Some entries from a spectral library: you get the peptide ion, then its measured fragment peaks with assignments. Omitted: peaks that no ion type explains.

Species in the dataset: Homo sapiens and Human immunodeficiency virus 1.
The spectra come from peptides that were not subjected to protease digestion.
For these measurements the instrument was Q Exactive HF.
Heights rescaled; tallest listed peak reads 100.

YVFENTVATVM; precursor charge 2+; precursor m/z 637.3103
```
#1 102.055=6 (Imm-E)
#2 104.053=28 (Imm-M)
#3 120.081=35 (Imm-F)
#4 136.076=47 (Imm-Y)
#5 150.059=100 (y(1)+)
#6 173.129=24 (int TV-CO)
#7 201.124=27 (int TV)
#8 235.144=74 (a(2)+)
#9 249.127=46 (y(2)+)
#10 263.139=43 (b(2)+)
#11 277.119=10 (int FE)
#12 391.161=10 (int FEN)
#13 410.208=5 (b(3)+)
#14 492.209=6 (int FENT)
#15 539.251=7 (b(4)+)
#16 736.330=18 (b(6)-H2O+)
#17 754.341=29 (b(6)+)
#18 835.399=18 (b(7)-H2O+)
#19 836.381=13 (b(7)-NH3+)
#20 853.408=14 (b(7)+)
#21 907.419=11 (b(8)-NH3+)
#22 1007.483=14 (b(9)-H2O+)
```
Assignment confidence: firm, 99%

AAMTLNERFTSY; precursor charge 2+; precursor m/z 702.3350
```
#1 104.053=70 (Imm-M)
#2 115.087=20 (a(2)+)
#3 120.081=29 (Imm-F)
#4 136.076=32 (Imm-Y)
#5 143.082=17 (b(2)+)
#6 182.081=34 (y(1)+)
#7 187.144=7 (int TL-CO)
#8 189.087=6 (int TS)
#9 205.101=5 (int MT-CO)
#10 215.085=7 (int MT-H2O)
#11 215.139=6 (int TL)
#12 233.096=15 (int MT)
#13 251.102=4 (y(2)-H2O+)
#14 269.113=45 (y(2)+)
#15 274.122=11 (b(3)+)
#16 357.159=17 (b(4)-H2O+)
#17 375.170=18 (b(4)+)
#18 470.243=8 (b(5)-H2O+)
#19 673.331=13 (y(5)+)
#20 802.373=20 (y(6)+)
#21 887.438=10 (b(8)+)
#22 916.415=100 (y(7)+)
#23 1006.512=7 (a(9)+)
#24 1029.499=58 (y(8)+)
#25 1034.508=11 (b(9)+)
#26 1107.559=7 (a(10)+)
#27 1113.528=4 (y(9)-NH3+)
#28 1117.545=6 (b(10)-H2O+)
#29 1130.546=66 (y(9)+)
#30 1135.555=21 (b(10)+)
#31 1204.574=5 (b(11)-H2O+)
#32 1243.575=6 (y(10)-H2O+)
#33 1261.588=16 (y(10)+)
```
Assignment confidence: firm, 99%

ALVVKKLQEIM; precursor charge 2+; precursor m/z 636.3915
```
#1 101.071=14 (Imm-Q)
#2 102.055=16 (Imm-E)
#3 150.058=16 (y(1)+)
#4 157.133=61 (a(2)+)
#5 185.129=73 (b(2)+)
#6 263.142=11 (y(2)+)
#7 284.197=48 (b(3)+)
#8 627.382=7 (precursor-H2O++)
#9 761.422=13 (y(6)+)
#10 889.517=25 (y(7)+)
#11 988.584=28 (y(8)+)
#12 1009.639=7 (b(9)+)
#13 1087.652=38 (y(9)+)
#14 1094.729=36 (a(10)+)
#15 1122.723=15 (b(10)+)
#16 1271.776=100 (precursor+)
```
Assignment confidence: firm, 99%

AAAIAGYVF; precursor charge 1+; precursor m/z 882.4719
```
#1 136.076=10 (Imm-Y)
#2 214.119=26 (b(3)+)
#3 256.166=8 (int AAI)
#4 265.155=14 (y(2)+)
#5 292.129=25 (int AGY)
#6 299.208=24 (a(4)+)
#7 313.187=6 (int AIAG)
#8 320.161=13 (int GYV)
#9 327.203=42 (b(4)+)
#10 370.245=18 (a(5)+)
#11 391.198=43 (int AGYV)
#12 398.240=28 (b(5)+)
#13 405.213=7 (int IAGY)
#14 427.267=15 (a(6)+)
#15 455.261=37 (b(6)+)
#16 556.277=10 (y(5)+)
#17 590.330=50 (a(7)+)
#18 600.315=13 (b(7)-H2O+)
#19 618.325=100 (b(7)+)
#20 669.361=6 (y(6)+)
#21 689.399=16 (a(8)+)
#22 699.383=10 (b(8)-H2O+)
#23 717.393=48 (b(8)+)
```
Assignment confidence: firm, 99%

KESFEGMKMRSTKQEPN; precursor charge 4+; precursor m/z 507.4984
```
#1 207.113=16 (int SF-CO)
#2 213.087=19 (y(2)-NH3+)
#3 230.114=70 (y(2)+)
#4 235.108=7 (int SF)
#5 240.134=8 (b(2)-H2O+)
#6 241.118=7 (b(2)-NH3+)
#7 258.145=6 (b(2)+)
#8 492.246=10 (b(4)+)
#9 503.241=12 (precursor-NH3++++)
#10 604.261=8 (b(5)-NH3+)
#11 650.314=8 (a(6)+)
#12 661.283=5 (b(6)-NH3+)
#13 678.309=7 (b(6)+)
#14 1090.532=16 (y(9)+)
#15 1201.599=14 (y(10)-NH3+)
#16 1218.625=42 (y(10)+)
#17 1349.666=8 (y(11)+)
#18 1389.661=45 (y(12)-NH3+)
#19 1406.687=87 (y(12)+)
#20 1412.668=6 (b(12)+)
#21 1517.710=10 (y(13)-H2O+)
#22 1535.729=28 (y(13)+)
#23 1651.796=17 (b(14)-NH3+)
#24 1682.798=21 (y(14)+)
#25 1752.802=18 (y(15)-NH3+)
#26 1769.827=43 (y(15)+)
#27 1780.837=45 (b(15)-NH3+)
#28 1797.861=21 (b(15)+)
#29 1877.885=36 (b(16)-NH3+)
#30 1880.857=77 (y(16)-H2O+)
#31 1898.871=45 (y(16)+)
#32 2026.969=100 (precursor+)
```
Assignment confidence: firm, 99%